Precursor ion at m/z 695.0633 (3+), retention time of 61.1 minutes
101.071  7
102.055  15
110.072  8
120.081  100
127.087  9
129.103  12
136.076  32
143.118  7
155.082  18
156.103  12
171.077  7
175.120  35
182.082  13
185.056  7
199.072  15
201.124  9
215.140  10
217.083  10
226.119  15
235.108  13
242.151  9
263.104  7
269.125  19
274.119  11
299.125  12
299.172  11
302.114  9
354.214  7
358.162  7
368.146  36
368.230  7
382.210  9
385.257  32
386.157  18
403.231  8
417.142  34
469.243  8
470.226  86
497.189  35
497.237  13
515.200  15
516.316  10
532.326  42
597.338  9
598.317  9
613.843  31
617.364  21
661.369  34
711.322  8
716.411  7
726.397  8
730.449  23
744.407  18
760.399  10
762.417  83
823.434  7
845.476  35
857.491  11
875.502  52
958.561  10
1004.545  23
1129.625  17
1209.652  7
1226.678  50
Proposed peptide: IQGIGAGFIPGNLDLTLLDR (99%)
PTMs: none
Share of listed intensity explained: 37%
Backbone bonds with an ion: 13 of 19
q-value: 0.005
Observed mass: 2082.168 Da
Fragment ions:
m/z 101.071: imm. Q
m/z 120.081: imm. F
m/z 175.120: y1
m/z 242.151: b2
m/z 269.125: internal-PGN
m/z 299.172: b3
m/z 382.210: internal-IPGN
m/z 403.231: y3
m/z 497.237: internal-PGNLD
m/z 516.316: y4
m/z 597.338: b7
m/z 613.843: y11(2+)
m/z 617.364: y5
m/z 716.411: a8
m/z 726.397: b8-18
m/z 730.449: y6
m/z 744.407: b8
m/z 845.476: y7
m/z 857.491: b9
m/z 958.561: y8
m/z 1129.625: y10
m/z 1209.652: y11-17
m/z 1226.678: y11

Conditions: Digestion was done with trypsin. Data were collected with HCD fragmentation on Orbitrap Exploris 480.